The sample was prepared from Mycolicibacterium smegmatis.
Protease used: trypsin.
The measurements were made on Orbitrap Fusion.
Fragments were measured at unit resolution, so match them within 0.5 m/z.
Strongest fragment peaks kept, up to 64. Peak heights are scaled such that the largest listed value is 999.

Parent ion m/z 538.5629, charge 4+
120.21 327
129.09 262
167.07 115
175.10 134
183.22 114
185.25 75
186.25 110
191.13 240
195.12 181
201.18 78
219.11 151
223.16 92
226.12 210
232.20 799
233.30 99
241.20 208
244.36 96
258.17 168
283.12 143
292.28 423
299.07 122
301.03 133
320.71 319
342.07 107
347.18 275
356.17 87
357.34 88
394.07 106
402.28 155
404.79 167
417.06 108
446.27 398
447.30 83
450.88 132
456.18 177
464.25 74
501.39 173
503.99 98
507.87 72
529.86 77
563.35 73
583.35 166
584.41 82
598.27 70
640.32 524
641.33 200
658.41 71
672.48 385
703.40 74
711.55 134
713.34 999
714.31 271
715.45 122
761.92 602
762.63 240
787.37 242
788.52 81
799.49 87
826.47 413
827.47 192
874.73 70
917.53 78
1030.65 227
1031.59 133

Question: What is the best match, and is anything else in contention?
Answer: AFANPKPVQRPHPPIVIGGR (very high, 99%)

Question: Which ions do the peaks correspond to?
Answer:
713.34  y13²⁺
232.20  y2
761.92  y14²⁺
672.48  b12²⁺
120.21  F immonium
191.13  a2
501.39  y5 or b5
402.28  y4
219.11  b2
175.10  y1
711.55  y7
201.18  b2-H2O
874.73  y16²⁺